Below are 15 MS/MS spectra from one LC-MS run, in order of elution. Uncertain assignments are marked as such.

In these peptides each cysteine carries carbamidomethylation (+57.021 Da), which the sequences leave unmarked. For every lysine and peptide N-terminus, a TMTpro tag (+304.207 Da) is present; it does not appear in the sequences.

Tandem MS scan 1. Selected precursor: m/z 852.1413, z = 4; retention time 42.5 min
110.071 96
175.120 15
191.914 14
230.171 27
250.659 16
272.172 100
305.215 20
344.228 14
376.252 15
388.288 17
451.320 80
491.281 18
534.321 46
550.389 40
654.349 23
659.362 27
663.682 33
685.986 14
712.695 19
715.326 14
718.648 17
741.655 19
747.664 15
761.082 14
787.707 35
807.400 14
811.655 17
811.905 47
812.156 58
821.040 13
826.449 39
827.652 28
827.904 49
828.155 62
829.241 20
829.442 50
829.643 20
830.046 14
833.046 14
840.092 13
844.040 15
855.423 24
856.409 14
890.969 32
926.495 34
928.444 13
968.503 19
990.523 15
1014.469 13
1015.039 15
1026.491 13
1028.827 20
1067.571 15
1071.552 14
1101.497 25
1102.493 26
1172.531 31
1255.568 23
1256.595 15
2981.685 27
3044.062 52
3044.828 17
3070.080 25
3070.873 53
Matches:
* ASAPGSSQNKDEAHM(+15.99)ASSAEEAWS(+79.97)PR (high, 90%)
PTMs: oxidation on M15 and phosphorylation on S24
Matched intensity: 40%
Backbone bonds with an ion: 10 of 25
Protein: Erythrocyte membrane protein band 4.1 like 1 (Epb41l1, E9PV14)
Peak labels: 272.17 -> y2, 110.07 -> immonium H, 828.16 -> p-H3PO4(4+) M+2, 827.90 -> p-H3PO4(4+) M+1, 534.32 -> b3, 826.45 -> b11(2+), 926.50 -> b13(2+), 663.68 -> b14(3+), 890.97 -> b12(2+), 1172.53 -> y11-H3PO4, 827.65 -> p-H3PO4(4+), 1102.49 -> y10-H3PO4 M+1, 1101.50 -> y10-H3PO4, 305.22 -> whole tag, 712.70 -> b15(3+), 990.52 -> b8, 175.12 -> y1, 376.25 -> b1, 1014.47 -> y9-H3PO4

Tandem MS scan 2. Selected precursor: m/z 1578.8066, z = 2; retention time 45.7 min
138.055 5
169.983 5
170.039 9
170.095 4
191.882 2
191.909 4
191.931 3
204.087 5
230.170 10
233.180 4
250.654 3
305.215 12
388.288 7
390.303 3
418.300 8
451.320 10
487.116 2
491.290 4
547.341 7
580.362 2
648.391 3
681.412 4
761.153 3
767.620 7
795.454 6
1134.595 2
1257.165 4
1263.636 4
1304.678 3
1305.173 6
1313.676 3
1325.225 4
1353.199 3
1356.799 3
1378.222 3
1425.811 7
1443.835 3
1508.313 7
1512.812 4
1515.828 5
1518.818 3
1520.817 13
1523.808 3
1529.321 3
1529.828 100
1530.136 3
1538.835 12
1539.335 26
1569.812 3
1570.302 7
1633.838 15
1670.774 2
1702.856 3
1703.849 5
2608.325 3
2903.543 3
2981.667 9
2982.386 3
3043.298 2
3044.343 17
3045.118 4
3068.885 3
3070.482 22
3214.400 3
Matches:
* IETQTQEEVRDS(+79.97)KENTEK (very high, 99%)
PTMs: phosphorylation on S12
Matched intensity: 48%
Backbone bonds with an ion: 12 of 17
Protein: Secretogranin-2 (Scg2, Q03517)
Peak labels: 1529.83 -> p-H3PO4(2+), 1633.84 -> b11, 305.22 -> whole tag, 451.32 -> y1, 418.30 -> b1, 1570.30 -> p-NH3(2+), 1425.81 -> y7-H3PO4, 547.34 -> b2, 795.45 -> y4, 1305.17 -> b17-H3PO4(2+) M+1, 1703.85 -> b12-H3PO4 M+1, 1263.64 -> b8, 681.41 -> y3, 1702.86 -> b12-H3PO4, 390.30 -> a1, 1356.80 -> y6, 1304.68 -> b17-H3PO4(2+), 2608.33 -> b17-H3PO4, 1523.81 -> y7, 1569.81 -> p-H2O(2+), 648.39 -> b3, 1518.82 -> b10, 580.36 -> y2, 1134.60 -> b7

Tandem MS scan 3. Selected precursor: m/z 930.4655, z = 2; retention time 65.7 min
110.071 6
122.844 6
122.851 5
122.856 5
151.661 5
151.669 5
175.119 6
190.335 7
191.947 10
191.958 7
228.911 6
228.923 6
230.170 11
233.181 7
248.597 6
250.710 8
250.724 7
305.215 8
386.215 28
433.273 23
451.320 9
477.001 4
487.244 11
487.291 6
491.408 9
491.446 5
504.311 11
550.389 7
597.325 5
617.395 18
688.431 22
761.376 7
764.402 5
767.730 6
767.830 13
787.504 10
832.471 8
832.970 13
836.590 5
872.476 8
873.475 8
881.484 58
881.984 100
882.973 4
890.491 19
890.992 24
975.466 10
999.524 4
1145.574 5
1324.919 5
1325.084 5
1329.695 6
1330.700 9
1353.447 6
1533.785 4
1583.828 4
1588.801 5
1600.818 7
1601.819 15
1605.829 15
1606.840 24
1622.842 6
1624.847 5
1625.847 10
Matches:
* QALAVGYQTAS(+79.97)PNR (moderate, 80%)
* QALAVGYQT(+79.97)ASPNR (very low, 15%)
Positional isomers that this scan does not fully resolve.
Protein: YEATS domain-containing protein 2 (Yeats2, Q3TUF7)
Peak labels (top candidate): 881.98 -> p-H3PO4(2+) M+1, 881.48 -> p-H3PO4(2+), 386.22 -> y3, 433.27 -> b1, 688.43 -> b4, 617.40 -> b3, 504.31 -> b2, 975.47 -> y9-H3PO4, 787.50 -> b5, 1330.70 -> y13-H3PO4 M+1, 305.22 -> whole tag, 1329.70 -> y13-H3PO4, 175.12 -> y1, 1145.57 -> y11-H3PO4

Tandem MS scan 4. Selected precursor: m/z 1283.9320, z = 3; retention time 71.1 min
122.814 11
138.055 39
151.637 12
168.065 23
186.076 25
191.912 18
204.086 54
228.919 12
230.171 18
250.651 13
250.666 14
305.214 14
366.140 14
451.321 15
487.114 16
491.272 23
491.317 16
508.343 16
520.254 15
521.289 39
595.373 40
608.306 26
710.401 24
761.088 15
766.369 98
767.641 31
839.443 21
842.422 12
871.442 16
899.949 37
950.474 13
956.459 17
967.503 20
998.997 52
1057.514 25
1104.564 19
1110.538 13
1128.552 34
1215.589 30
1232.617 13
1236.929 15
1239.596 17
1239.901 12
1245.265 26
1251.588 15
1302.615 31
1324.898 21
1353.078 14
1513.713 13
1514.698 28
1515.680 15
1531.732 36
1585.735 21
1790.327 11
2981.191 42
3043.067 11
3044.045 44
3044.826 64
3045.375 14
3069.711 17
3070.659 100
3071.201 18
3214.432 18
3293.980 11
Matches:
* TDSFSNTASSPDATS(+79.97)PTGPLPSDQHQEDSGK (high, 95%)
PTMs: phosphorylation on S15
Matched intensity: 47%
Backbone bonds with an ion: 22 of 30
Protein: Rho GTPase-activating protein 25 (Arhgap25, Q8BYW1)
Peak labels: 766.37 -> y11(2+), 999.00 -> y16(2+), 595.37 -> y3, 521.29 -> b2, 899.95 -> y14(2+), 1531.73 -> y11, 1128.55 -> b8, 1302.62 -> b10, 1215.59 -> b9, 1514.70 -> b12, 608.31 -> y8-NH3(2+), 1057.51 -> b7, 710.40 -> y4, 839.44 -> y5, 1585.74 -> b13, 967.50 -> y6, 1104.56 -> y7, 956.46 -> b6, 508.34 -> y2, 491.32 -> y2-NH3, 871.44 -> y13(2+), 451.32 -> y1, 305.21 -> whole tag, 1513.71 -> y11-H2O, 950.47 -> y15(2+), 1232.62 -> y8, 1110.54 -> b8-H2O, 842.42 -> b5

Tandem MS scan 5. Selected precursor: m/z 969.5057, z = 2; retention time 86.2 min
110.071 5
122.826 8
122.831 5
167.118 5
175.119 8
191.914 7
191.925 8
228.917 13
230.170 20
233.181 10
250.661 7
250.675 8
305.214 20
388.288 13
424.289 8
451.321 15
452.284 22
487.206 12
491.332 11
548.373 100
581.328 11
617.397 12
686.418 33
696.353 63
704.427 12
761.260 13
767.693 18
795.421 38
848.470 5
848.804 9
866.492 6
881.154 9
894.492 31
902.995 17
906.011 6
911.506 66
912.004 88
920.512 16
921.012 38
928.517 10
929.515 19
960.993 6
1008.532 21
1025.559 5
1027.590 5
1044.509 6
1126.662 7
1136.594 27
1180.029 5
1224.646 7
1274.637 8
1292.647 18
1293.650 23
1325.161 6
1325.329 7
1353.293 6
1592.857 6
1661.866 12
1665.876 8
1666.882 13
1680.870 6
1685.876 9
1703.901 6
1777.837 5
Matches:
* FEDVVNQSS(+79.97)PK (high, 95%)
PTMs: phosphorylation on S9
Matched intensity: 44%
Backbone bonds with an ion: 9 of 10
Protein: Nucleolysin TIAR (Tial1, P70318)
Peak labels: 548.37 -> y2, 696.35 -> b3, 795.42 -> b4, 894.49 -> b5, 1136.59 -> b7, 1293.65 -> b9-H3PO4 M+1, 452.28 -> b1, 1008.53 -> b6, 305.21 -> whole tag, 1292.65 -> b9-H3PO4, 920.51 -> p-H3PO4(2+), 451.32 -> y1, 704.43 -> y4-H3PO4, 617.40 -> y3-H3PO4, 581.33 -> b2, 424.29 -> a1, 1224.65 -> y8-H2O, 1044.51 -> y6, 866.49 -> a5, 960.99 -> p-NH3(2+)

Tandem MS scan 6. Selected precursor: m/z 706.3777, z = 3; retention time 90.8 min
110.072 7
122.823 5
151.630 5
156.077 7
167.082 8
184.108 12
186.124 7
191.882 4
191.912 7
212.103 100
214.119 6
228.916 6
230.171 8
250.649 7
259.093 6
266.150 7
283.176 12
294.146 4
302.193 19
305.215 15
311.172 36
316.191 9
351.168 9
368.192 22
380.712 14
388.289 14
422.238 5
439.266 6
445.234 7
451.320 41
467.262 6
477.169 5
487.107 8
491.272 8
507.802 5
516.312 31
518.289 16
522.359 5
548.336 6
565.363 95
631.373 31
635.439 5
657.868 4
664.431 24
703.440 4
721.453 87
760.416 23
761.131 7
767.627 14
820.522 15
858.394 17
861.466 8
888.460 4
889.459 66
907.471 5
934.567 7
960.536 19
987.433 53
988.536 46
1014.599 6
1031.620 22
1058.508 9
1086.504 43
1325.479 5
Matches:
* SGS(+79.97)LEEVPNVGVNK (low, 60%)
* S(+79.97)GSLEEVPNVGVNK (low, 40%)
Positional isomers that this scan does not fully resolve.
Protein: Biliverdin reductase A (Blvra, Q9CY64)
Peak labels (top candidate): 212.10 -> int. PN, 565.36 -> y2, 721.45 -> y4, 889.46 -> b6-H3PO4, 987.43 -> b6, 988.54 -> b7-H3PO4, 1086.50 -> b7, 451.32 -> y1, 311.17 -> int. VPN, 516.31 -> y7(2+), 631.37 -> b4-H3PO4, 664.43 -> y3, 760.42 -> b5-H3PO4, 1031.62 -> y7, 368.19 -> int. PNVG, 858.39 -> b5, 518.29 -> b3-H3PO4, 305.22 -> whole tag, 820.52 -> y5, 184.11 -> int. PN-CO, 1058.51 -> a7, 934.57 -> y6, 186.12 -> int. NV-CO, 214.12 -> int. NV, 259.09 -> int. EE, 467.26 -> int. PNVGV, 548.34 -> y2-NH3, 1014.60 -> y7-NH3, 507.80 -> y7-NH3(2+), 703.44 -> y4-H2O

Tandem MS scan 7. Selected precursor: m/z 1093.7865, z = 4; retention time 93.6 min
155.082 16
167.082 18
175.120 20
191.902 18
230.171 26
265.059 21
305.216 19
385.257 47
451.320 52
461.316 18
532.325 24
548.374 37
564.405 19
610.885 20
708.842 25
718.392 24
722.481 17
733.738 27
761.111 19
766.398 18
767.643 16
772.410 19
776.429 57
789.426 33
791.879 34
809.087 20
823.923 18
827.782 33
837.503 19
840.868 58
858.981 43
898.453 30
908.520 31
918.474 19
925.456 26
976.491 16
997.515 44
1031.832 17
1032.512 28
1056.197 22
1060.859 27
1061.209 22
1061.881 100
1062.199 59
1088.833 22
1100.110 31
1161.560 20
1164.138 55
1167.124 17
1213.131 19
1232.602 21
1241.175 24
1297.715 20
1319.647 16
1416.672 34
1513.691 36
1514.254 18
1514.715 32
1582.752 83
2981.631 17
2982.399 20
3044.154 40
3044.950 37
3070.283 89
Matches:
* RPETKPGS(+79.97)TGDVPSAQQPGIPS(+79.97)PSAENEAGEFPLR (low, 60%)
* RPETKPGST(+79.97)GDVPSAQQPGIPS(+79.97)PSAENEAGEFPLR (very low, 35%)
Positional isomers that this scan does not fully resolve.
Protein: Raftlin (Rftn1, Q6A0D4)
Peak labels (top candidate): 1582.75 -> y15-H3PO4, 840.87 -> y15(2+), 1164.14 -> b17-H3PO4(2+), 385.26 -> y3, 997.52 -> b13-NH3(2+), 858.98 -> b11-H3PO4(2+), 1416.67 -> y13, 791.88 -> y15-H3PO4(2+), 789.43 -> y7, 908.52 -> b12-H3PO4(2+), 1100.11 -> b16-H3PO4(2+), 1032.51 -> y9, 925.46 -> y18-H3PO4(2+), 708.84 -> y13(2+), 532.33 -> y4, 718.39 -> y6, 1241.18 -> b19-H3PO4(2+), 265.06 -> int. PS(+79.97), 1232.60 -> y11, 175.12 -> y1, 809.09 -> b17(3+), 610.89 -> b5(2+), 1297.72 -> b20-H3PO4(2+), 1161.56 -> y10, 305.22 -> whole tag, 1213.13 -> b17(2+), 918.47 -> y8, 766.40 -> b16(3+), 461.32 -> b1, 155.08 -> int. PG

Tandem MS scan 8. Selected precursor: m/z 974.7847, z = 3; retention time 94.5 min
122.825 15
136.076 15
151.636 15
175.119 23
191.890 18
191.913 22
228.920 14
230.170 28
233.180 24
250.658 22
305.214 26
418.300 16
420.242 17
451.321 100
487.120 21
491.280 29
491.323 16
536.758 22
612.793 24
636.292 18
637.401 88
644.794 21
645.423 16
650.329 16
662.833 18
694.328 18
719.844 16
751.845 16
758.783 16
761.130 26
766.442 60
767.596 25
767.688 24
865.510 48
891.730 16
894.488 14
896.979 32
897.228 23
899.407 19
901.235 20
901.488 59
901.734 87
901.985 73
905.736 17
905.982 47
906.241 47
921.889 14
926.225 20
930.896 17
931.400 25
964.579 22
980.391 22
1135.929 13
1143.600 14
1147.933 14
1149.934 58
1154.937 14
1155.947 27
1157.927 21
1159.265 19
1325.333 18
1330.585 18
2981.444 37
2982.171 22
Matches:
* LM(+15.99)HDAS(+79.97)DSEVDQDDVVEWK (high, 95%)
PTMs: oxidation on M2 and phosphorylation on S6
Matched intensity: 28%
Backbone bonds with an ion: 6 of 18
Protein: Activity-dependent neuroprotector homeobox protein (Adnp, Q9Z103)
Peak labels: 451.32 -> y1, 637.40 -> y2, 766.44 -> y3, 865.51 -> y4, 305.21 -> whole tag, 931.40 -> b14-H3PO4(2+) M+1, 536.76 -> b7-H3PO4(2+), 964.58 -> y5, 644.79 -> b9-H3PO4(2+), 694.33 -> b10-H3PO4(2+), 930.90 -> b14-H3PO4(2+), 418.30 -> b1, 751.85 -> b11-H3PO4(2+)

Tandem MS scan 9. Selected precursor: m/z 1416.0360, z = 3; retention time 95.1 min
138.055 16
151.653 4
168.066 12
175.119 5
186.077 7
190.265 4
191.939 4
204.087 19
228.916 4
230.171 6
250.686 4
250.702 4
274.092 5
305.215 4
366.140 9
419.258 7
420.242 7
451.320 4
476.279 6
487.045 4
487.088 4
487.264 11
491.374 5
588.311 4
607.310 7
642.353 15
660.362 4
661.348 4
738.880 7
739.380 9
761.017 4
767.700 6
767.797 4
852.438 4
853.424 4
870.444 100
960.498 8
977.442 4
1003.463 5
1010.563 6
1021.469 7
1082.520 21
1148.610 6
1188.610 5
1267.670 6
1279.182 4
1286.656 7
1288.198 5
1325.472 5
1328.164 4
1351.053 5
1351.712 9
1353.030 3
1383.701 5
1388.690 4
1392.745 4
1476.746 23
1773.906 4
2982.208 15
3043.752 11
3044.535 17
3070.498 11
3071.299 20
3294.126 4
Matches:
* NGPSPTT(+79.97)PQTPGPQKES(+79.97)PLSPPTVPDPGGATPGSAR (very low, 30%)
* NGPS(+79.97)PTTPQTPGPQKES(+79.97)PLSPPTVPDPGGATPGSAR (very low, 15%)
* NGPSPT(+79.97)TPQTPGPQKES(+79.97)PLSPPTVPDPGGATPGSAR (very low, 15%)
* NGPSPTT(+79.97)PQTPGPQKESPLS(+79.97)PPTVPDPGGATPGSAR (very low, 5%)
* other (very low, 35%)
Positional isomers that this scan does not fully resolve.
Peak labels (top candidate): 870.44 -> y10, 1476.75 -> y16, 1082.52 -> y12, 642.35 -> b4-H2O, 487.26 -> y5, 739.38 -> y16(2+) M+1, 1021.47 -> b7-H2O, 607.31 -> int. PPTVPD, 419.26 -> b1, 738.88 -> y16(2+), 1267.67 -> b10-H3PO4, 476.28 -> b2, 1383.70 -> y25-H2O(2+), 175.12 -> y1, 588.31 -> y6, 852.44 -> y10-H2O, 305.22 -> whole tag, 660.36 -> b4, 1773.91 -> y19, 853.42 -> y10-NH3

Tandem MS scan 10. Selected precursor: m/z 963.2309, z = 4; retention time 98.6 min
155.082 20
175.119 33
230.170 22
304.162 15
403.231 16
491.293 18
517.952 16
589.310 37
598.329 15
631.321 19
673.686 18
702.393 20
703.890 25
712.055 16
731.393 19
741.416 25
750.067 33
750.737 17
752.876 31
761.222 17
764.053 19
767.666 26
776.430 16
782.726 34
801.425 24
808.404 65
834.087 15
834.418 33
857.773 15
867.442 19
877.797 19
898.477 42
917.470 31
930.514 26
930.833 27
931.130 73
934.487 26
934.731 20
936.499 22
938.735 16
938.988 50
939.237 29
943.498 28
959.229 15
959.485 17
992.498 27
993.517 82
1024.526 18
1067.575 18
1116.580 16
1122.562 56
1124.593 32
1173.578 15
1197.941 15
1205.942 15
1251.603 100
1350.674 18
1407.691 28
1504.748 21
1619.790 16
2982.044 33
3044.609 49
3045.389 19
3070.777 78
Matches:
* KEEGASRDS(+79.97)LEGVGQGGPGVEEGSFIWVER (high, 85%)
* KEEGAS(+79.97)RDSLEGVGQGGPGVEEGSFIWVER (very low, 5%)
Positional isomers that this scan does not fully resolve.
PTMs: phosphorylation on S9
Matched intensity: 42%
Backbone bonds with an ion: 13 of 29
Protein: Paralemmin-3 (Palm3, A2TJV2)
Peak labels (top candidate): 1251.60 -> y10, 993.52 -> y8, 1122.56 -> y9, 938.99 -> p-H3PO4(4+) M+1, 589.31 -> y4, 782.73 -> b17(3+), 834.42 -> b19(3+) M+1, 175.12 -> y1, 1124.59 -> b17-H3PO4(2+), 752.88 -> y13(2+), 939.24 -> p-H3PO4(4+) M+2, 1407.69 -> y12, 741.42 -> b8(2+), 936.50 -> y7, 1504.75 -> y13, 702.39 -> y5, 1350.67 -> y11, 1067.58 -> b15-H3PO4(2+), 938.74 -> p-H3PO4(4+), 403.23 -> y3, 1173.58 -> b17(2+), 834.09 -> b19(3+), 304.16 -> y2

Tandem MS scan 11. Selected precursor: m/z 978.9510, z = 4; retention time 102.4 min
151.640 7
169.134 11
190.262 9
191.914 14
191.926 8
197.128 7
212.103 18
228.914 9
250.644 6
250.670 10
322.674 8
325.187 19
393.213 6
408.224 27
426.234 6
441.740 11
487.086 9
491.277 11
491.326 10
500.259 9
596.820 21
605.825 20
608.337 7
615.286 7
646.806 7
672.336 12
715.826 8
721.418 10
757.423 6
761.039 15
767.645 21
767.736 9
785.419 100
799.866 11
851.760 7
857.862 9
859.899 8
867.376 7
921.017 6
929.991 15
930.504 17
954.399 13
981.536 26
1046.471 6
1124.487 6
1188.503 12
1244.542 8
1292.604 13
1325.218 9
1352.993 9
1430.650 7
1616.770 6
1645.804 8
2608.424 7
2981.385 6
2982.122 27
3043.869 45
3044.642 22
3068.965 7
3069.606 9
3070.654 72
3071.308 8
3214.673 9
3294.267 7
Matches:
* M(+15.99)GYLPVQTVLEGDNMETPASS(+79.97)PQLSHDDTHSR (moderate, 75%)
* M(+15.99)GYLPVQTVLEGDNMETPAS(+79.97)SPQLSHDDTHSR (very low, 10%)
Positional isomers that this scan does not fully resolve.
Protein: Dystrophin Dp71ab (Dmd, A0A023ZTV5)
Peak labels (top candidate): 785.42 -> b4, 981.54 -> b6, 325.19 -> int. PVQ, 1292.60 -> y11, 954.40 -> y8, 672.34 -> b3, 721.42 -> b4-CH4SO, 500.26 -> y4, 857.86 -> y15(2+), 646.81 -> y11(2+), 867.38 -> y7, 608.34 -> b3-CH4SO, 615.29 -> y5, 1616.77 -> y15-H3PO4, 1046.47 -> y19-H3PO4(2+), 757.42 -> a4, 426.23 -> int. PVQT

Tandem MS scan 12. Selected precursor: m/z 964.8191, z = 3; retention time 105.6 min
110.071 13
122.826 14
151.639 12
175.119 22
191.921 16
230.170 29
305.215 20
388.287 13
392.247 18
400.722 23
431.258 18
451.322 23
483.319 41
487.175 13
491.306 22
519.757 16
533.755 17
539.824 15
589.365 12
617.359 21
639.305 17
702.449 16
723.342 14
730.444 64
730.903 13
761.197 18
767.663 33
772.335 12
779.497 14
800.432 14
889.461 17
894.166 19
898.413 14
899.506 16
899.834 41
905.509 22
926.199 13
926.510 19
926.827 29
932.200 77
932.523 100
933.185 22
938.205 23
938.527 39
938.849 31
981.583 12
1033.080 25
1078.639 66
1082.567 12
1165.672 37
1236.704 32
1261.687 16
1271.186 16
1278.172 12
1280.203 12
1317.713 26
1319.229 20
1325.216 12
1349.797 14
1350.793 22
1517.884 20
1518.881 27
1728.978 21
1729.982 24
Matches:
* GS(+79.97)GRSS(+79.97)PAPNPALASPGPAQLQLVR (low, 60%)
* GS(+79.97)GRS(+79.97)SPAPNPALASPGPAQLQLVR (very low, 15%)
* GSGRS(+79.97)S(+79.97)PAPNPALASPGPAQLQLVR (very low, 15%)
Positional isomers that this scan does not fully resolve.
Protein: KN motif and ankyrin repeat domain-containing protein 3 (Kank3, Q9Z1P7)
Peak labels (top candidate): 1078.64 -> y10, 1165.67 -> y11, 1236.70 -> y12, 1518.88 -> y15 M+1, 1729.98 -> y17 M+1, 175.12 -> y1, 1350.79 -> y13 M+1, 1728.98 -> y17, 305.22 -> whole tag, 1517.88 -> y15, 431.26 -> b2-H3PO4, 639.31 -> b10-H3PO4(2+), 533.76 -> b8-H3PO4(2+), 539.82 -> y10(2+), 898.41 -> b6-H3PO4, 1349.80 -> y13, 723.34 -> b12-H3PO4(2+), 772.34 -> b12(2+), 981.58 -> y9

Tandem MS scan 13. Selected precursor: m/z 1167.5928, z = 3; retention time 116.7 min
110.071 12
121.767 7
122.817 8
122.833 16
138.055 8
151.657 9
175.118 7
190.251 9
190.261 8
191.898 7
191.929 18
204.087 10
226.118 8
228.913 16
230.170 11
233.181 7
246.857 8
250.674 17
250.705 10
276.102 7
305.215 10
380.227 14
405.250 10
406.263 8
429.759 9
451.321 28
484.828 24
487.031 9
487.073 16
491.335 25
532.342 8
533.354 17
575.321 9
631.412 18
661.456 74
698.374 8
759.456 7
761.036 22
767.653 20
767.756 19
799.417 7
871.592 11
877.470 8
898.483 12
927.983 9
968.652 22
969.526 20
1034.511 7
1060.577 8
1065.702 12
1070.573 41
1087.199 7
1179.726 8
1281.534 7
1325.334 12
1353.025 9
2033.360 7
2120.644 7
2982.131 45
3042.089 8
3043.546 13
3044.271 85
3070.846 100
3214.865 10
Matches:
* TYETVATPGPATTQSQSEDS(+79.97)PPPLPIK (low, 40%)
* TYETVATPGPATTQSQS(+79.97)EDSPPPLPIK (very low, 15%)
* TYETVATPGPATTQS(+79.97)QSEDSPPPLPIK (very low, 15%)
* TYETVATPGPAT(+79.97)TQSQSEDSPPPLPIK (very low, 10%)
* other (very low, 20%)
Positional isomers that this scan does not fully resolve.
Peak labels (top candidate): 661.46 -> y3, 1070.57 -> b7, 451.32 -> y1, 484.83 -> y6(2+), 968.65 -> y6, 969.53 -> b6, 533.35 -> y7(2+), 898.48 -> b5, 1065.70 -> y7, 871.59 -> y5, 405.25 -> int. PPPL, 305.22 -> whole tag, 406.26 -> b1, 698.37 -> b3, 226.12 -> int. GPA, 799.42 -> b4

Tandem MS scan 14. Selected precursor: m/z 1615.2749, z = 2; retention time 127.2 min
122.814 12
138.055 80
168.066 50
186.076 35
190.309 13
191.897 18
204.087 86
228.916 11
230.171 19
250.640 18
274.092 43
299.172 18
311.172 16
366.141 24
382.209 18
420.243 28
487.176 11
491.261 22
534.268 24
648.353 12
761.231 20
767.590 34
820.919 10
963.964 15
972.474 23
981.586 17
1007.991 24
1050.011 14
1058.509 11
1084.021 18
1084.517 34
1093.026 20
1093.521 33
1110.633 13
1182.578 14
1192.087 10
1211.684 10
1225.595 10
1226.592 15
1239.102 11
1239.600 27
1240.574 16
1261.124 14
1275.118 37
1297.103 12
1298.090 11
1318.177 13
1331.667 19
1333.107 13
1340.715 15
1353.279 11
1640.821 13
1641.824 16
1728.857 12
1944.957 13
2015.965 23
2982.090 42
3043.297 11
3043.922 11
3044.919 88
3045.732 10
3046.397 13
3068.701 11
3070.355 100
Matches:
* DKEETEGNESSEATS(+79.97)PVNAIYSLA (high, 85%)
* other (very low, 15%)
PTMs: phosphorylation on S15
Matched intensity: 18%
Backbone bonds with an ion: 10 of 23
Protein: Neurofascin (Nfasc, Q810U3)
Peak labels: 1093.52 -> b15-H3PO4(2+) M+1, 420.24 -> b1, 1007.99 -> b13(2+), 972.47 -> b12(2+), 1093.03 -> b15-H3PO4(2+), 981.59 -> b3, 1641.82 -> b9 M+1, 1340.72 -> b6, 963.96 -> b12-NH3(2+), 1050.01 -> b14-NH3(2+), 1640.82 -> b9, 1110.63 -> b4, 1297.10 -> b18(2+), 1058.51 -> b14(2+), 1211.68 -> b5

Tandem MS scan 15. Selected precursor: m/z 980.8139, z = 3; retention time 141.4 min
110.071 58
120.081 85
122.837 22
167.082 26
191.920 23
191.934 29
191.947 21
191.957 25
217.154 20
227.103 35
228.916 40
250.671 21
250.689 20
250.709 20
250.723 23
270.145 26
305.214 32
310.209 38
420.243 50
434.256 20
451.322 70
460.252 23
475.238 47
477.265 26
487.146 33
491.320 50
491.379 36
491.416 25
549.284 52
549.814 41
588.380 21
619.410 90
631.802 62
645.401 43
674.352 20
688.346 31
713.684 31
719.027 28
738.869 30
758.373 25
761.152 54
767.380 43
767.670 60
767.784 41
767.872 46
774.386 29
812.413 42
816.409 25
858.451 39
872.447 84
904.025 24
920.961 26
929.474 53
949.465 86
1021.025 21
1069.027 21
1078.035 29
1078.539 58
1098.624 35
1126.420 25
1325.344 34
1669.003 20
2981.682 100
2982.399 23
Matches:
* DTQYHPTDITGPLNLS(+79.97)DPSVSTVV (low, 60%)
* DTQYHPTDITGPLNLSDPS(+79.97)VSTVV (very low, 20%)
* DTQYHPTDITGPLNLSDPSVS(+79.97)TVV (very low, 5%)
Positional isomers that this scan does not fully resolve.
Protein: Glutamate receptor (Grin1, A2AI14)
Peak labels (top candidate): 949.47 -> b5, 872.45 -> b13(2+), 631.80 -> b8(2+), 1078.54 -> b17-H3PO4(2+) M+1, 110.07 -> immonium H, 929.47 -> b14(2+), 420.24 -> b1, 475.24 -> b5(2+), 767.38 -> b11(2+), 812.41 -> b4, 305.21 -> whole tag, 688.35 -> b9(2+), 738.87 -> b10(2+), 1078.04 -> b17-H3PO4(2+), 920.96 -> b14-NH3(2+), 758.37 -> b11-H2O(2+), 217.15 -> y2

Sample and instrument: The material is from Mus musculus. The study characterises knock-in mice carrying a human autism-linked Dyrk1a frameshift mutation (I48K) and tests whether early chronic lithium treatment rescues their phenotypes. Whole-brain phospho-proteomes were compared between wild-type and mutant mice, vehicle- or lithium-treated, at postnatal day 21. Only two fraction runs are deposited, so each run likely holds several conditions. Proteolysis was carried out with trypsin. Instrument: Orbitrap Fusion, HCD.